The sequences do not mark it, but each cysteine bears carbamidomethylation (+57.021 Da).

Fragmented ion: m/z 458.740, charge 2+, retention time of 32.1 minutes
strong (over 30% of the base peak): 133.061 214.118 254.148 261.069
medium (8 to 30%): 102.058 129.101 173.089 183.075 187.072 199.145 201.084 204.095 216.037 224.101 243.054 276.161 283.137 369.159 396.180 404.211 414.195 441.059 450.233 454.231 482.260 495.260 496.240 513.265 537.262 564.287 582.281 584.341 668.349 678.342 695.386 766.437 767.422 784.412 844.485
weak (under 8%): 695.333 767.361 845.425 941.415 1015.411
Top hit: EAVNVSLAN (confidence 0.99)
Mods: none
Calculated monoisotopic mass: 915.4662 Da
Cleavages seen: 5 of 8
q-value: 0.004
Cleavage: one end was not made by the enzyme
Stretches of unproven order: E1-A2, V3-N4, S6-L7
Peaks accounted for: {"y_1": 133.06, "int. VN": 214.12, "b_6-18": 582.28, "a_2": 173.09, "b_5-18": 495.26, "b_5": 513.27, "b_5-17": 496.24, "b_4": 414.20, "b_8": 784.41, "b_2": 201.08, "y_2": 204.10, "y_2-17": 187.07, "b_4-18": 396.18, "b_7-18": 695.39, "b_2-18": 183.08, "y_4": 404.21, "precursor-17^2": 450.23}

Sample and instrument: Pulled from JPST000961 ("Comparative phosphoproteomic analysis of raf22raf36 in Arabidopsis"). The sample was taken from Arabidopsis thaliana. Protein digestion was performed with trypsin. What were the spectra measured on? TripleTOF 5600.